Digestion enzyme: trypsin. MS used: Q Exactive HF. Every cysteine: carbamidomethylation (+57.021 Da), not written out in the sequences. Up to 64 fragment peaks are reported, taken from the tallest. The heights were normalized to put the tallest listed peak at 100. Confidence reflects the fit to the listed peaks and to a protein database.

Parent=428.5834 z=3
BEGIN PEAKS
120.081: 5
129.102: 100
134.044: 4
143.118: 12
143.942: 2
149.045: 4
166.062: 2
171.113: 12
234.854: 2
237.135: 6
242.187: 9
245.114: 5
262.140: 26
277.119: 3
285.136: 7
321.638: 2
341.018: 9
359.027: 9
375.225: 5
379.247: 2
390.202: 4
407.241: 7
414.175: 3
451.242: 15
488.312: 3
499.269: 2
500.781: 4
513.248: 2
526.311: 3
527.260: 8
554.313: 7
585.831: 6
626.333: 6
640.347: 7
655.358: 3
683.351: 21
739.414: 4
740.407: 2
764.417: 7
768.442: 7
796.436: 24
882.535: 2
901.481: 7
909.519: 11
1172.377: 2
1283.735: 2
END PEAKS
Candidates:
  LGLVHFEILKD [very high]
PTMs: none | Molecular formula: C61H98N14O16 | Mass error: -0.1 ppm | Matched intensity: 45% | Backbone bonds with an ion: 9 of 10 | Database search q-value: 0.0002 | Measured neutral mass: 1282.728 Da
Peaks accounted for:
262.14: y2
796.44: b7
451.24: y7²⁺
171.11: b2
143.12: a2
909.52: b8
527.26: internal-HFEI
407.24: internal-GLVH
764.42: y6
901.48: y7
768.44: a7
585.83: y10²⁺
245.11: y2-NH3
120.08: Imm-F
375.23: y3
390.20: internal-FEI
500.78: y8²⁺
134.04: y1
414.18: internal-HFE
488.31: y4
513.25: internal-VHFE
1283.74: precursor